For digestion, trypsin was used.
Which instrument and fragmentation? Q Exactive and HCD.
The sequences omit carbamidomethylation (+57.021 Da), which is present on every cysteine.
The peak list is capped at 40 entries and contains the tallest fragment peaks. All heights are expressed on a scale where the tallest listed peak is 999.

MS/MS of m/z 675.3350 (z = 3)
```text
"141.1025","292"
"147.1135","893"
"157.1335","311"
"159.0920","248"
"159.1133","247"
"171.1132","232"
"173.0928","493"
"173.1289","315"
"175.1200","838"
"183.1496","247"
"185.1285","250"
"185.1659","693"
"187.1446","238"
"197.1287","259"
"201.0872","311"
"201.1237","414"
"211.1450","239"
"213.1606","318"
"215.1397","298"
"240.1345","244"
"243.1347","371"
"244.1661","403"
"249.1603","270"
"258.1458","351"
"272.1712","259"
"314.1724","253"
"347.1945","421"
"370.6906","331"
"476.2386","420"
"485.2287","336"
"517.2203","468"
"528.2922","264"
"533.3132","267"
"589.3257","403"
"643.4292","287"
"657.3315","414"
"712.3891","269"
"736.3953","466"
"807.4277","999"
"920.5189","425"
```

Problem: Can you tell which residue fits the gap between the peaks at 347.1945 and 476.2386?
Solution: Measured gap 129.0441 versus residue mass 129.0426: a match to glutamate (E).

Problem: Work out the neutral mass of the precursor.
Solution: 2022.983 Da, calculated as (m/z − 1.00728) × 3.

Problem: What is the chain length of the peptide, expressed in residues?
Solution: Number of residues: 17.

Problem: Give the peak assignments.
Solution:
y1: 147.1135
y2-H2O: 258.1458
internal LEA: 314.1724
y3: 347.1945
y4: 476.2386
b8^2: 517.2203
b4: 528.2922
y5: 589.3257
b5: 657.3315
y6: 736.3953
y7: 807.4277
y8: 920.5189

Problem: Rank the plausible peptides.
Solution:
  RKNEEM[Oxidation]NDAIAFLEAEK - almost certain

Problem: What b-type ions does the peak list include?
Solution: b4, b5 and b8.